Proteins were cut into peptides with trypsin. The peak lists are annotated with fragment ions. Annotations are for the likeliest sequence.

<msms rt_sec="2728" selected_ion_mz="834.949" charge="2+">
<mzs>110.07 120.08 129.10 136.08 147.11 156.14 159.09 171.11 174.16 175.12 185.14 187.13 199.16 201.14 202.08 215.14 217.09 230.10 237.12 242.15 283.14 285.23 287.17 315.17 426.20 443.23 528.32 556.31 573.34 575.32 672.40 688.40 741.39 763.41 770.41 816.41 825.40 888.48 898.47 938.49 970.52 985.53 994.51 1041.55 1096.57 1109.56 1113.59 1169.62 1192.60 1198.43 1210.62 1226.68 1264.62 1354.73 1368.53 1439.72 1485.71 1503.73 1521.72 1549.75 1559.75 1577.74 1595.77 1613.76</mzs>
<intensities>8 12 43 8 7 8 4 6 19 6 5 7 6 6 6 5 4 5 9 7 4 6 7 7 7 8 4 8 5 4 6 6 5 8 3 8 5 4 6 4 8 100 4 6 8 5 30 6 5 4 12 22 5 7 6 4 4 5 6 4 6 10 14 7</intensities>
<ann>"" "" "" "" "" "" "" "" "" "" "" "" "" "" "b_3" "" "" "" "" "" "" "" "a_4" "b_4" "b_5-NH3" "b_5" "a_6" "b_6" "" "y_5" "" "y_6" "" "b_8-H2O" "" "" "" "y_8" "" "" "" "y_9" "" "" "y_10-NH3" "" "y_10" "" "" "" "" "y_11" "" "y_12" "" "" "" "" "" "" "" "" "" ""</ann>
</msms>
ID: SGGLQLQPAEISEIAR
Confidence in the match: 0.99
PTMs: none | Chemical formula: C71H121N21O25 | Theoretical neutral mass: 1667.8842 Da | Share of listed intensity explained: 41% | Bonds covered: 8 of 15 | Measured neutral mass: 1667.883 Da | Specificity: one end was not made by the enzyme | Order not shown by the fragments: S1-G3, A9-E10, S12-R16